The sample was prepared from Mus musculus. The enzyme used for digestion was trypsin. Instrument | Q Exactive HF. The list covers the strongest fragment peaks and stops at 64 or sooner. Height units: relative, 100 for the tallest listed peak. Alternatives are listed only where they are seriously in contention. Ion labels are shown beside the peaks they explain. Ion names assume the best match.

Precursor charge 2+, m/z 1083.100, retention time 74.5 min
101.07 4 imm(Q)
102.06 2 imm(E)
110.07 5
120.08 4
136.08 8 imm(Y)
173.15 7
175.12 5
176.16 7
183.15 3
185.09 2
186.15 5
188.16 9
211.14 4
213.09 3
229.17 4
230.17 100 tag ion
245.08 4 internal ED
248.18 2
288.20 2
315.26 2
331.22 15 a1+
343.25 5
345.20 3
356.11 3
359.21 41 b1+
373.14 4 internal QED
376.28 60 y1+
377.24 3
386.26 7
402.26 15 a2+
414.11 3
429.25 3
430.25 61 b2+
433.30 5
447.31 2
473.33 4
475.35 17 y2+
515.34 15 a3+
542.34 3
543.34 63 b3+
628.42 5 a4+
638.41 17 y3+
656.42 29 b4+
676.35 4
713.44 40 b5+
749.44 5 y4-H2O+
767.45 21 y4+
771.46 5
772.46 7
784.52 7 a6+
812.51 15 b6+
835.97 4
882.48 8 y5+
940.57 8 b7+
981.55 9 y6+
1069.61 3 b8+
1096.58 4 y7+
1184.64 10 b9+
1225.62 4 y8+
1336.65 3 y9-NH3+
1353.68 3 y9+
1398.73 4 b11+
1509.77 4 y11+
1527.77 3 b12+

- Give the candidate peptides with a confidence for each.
  [TMT6plex]-EALLGVQEDVDEYVK[TMT6plex], 99%

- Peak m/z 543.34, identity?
  The annotation at m/z 543.34 is b3+, which stands for the first 3 residues (EAL), charge 1+.

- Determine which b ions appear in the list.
  b1, b2, b3, b4, b5, b6, b7, b8, b9, b11 and b12.